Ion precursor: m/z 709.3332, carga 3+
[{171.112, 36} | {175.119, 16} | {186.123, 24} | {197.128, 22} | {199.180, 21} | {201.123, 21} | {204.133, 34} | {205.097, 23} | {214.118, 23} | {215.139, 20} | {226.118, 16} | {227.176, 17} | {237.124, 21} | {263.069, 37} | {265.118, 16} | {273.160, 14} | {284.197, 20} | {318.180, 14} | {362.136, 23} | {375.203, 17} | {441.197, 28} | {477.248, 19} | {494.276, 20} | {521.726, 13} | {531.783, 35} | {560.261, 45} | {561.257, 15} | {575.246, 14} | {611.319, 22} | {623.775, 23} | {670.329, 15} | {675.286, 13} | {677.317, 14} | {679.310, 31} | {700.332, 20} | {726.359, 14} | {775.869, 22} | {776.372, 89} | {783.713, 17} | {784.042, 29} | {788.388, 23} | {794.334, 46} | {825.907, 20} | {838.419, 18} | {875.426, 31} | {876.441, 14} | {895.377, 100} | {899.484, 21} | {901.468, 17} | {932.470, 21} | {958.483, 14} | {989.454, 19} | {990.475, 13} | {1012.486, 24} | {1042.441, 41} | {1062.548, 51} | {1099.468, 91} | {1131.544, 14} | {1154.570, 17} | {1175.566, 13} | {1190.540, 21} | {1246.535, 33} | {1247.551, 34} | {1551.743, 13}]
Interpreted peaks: {"875.426": "y7", "1012.486": "y8 +H", "670.329": "y11^2 +VEV", "1551.743": "y13 +PD", "776.372": "y13^2", "825.907": "y14^2 +V", "932.470": "y16^2 +VN", "263.069": "b2 +M[+15.9949]D", "362.136": "b3 +V", "575.246": "b5 +NV"}
Putative peptide: M[+15.9949]DVNVPDVEVHGPEW[+31.9898]NLK
Assignment confidence: 30%
Measured neutral mass: 2124.978 Da

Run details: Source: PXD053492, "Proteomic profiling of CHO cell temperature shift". Origin (species): Cricetulus griseus. Recorded for this sample: strain: CHO-K1 (monoclonal antibody producing); material: cells; medium: SFM-II; treatment: temperature shift to 31 °C. Proteolysis was carried out with trypsin. The mass spectrometer used was Orbitrap Eclipse, with HCD as the fragmentation method.